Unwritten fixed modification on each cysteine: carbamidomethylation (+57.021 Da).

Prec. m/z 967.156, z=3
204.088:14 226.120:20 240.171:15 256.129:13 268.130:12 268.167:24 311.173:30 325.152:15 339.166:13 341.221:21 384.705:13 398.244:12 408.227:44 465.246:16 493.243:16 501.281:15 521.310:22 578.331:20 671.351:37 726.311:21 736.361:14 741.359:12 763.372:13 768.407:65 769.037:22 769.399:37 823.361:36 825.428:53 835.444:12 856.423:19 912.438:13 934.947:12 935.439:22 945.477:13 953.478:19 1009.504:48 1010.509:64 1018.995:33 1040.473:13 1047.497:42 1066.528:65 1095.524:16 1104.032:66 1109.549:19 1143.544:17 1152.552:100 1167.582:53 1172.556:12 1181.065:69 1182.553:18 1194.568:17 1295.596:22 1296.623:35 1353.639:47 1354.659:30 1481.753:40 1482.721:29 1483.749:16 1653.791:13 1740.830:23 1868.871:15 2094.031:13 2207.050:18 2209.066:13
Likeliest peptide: GLTGPIGPP(+15.99)GPAGASGDKGETGPSGPP(+15.99)GPTGAR
ID confidence: 0.75
Close rivals: other (0.25)
Measured neutral mass: 2898.446 Da
Peaks accounted for: 501.281 y5, 671.351 y7, 768.407 y8, 384.705 y8^2+, 825.428 y9, 912.438 y10, 1009.504 y11, 1066.528 y12, 1167.582 y13, 1296.623 y14, 1353.639 y15, 1481.753 y16, 741.359 y16^2+, 1653.791 y18, 1740.830 y19, 1868.871 y21, 934.947 y21^2+, 1018.995 y23^2+, 2094.031 y24, 1047.497 y24^2+, 2207.050 y25, 1104.032 y25^2+, 1152.552 y26^2+, 1181.065 y27^2+, 1095.524 y25-NH3^2+, 1143.544 y26-H2O^2+, 1172.556 y27-NH3^2+, 311.173 b4-H2O, 408.227 b5-H2O, 521.310 b6-H2O, 578.331 b7-H2O, 1354.659 b32-NH3^2+, 226.120 internal GPA, 256.129 internal TGP, 268.130 internal GPP(+15.99), 268.167 internal GPI, 325.152 internal GPP(+15.99)G, 339.166 internal P(+15.99)GPA, 493.243 internal PP(+15.99)GPAG

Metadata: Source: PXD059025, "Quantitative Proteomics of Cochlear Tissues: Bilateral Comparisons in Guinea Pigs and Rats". Species listed for the study: Rattus norvegicus and Cavia porcellus. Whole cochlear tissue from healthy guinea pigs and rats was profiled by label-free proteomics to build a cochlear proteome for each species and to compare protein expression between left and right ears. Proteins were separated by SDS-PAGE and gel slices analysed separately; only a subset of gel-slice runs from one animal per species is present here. The sample: run type: fraction series; material: cochlea (whole tissue); health: healthy; extract: SDS-PAGE in-gel trypsin digest; fraction: gel slice 2. Peptides were produced with trypsin as the protease. The instrument in this experiment was Q Exactive; ions were fragmented by HCD.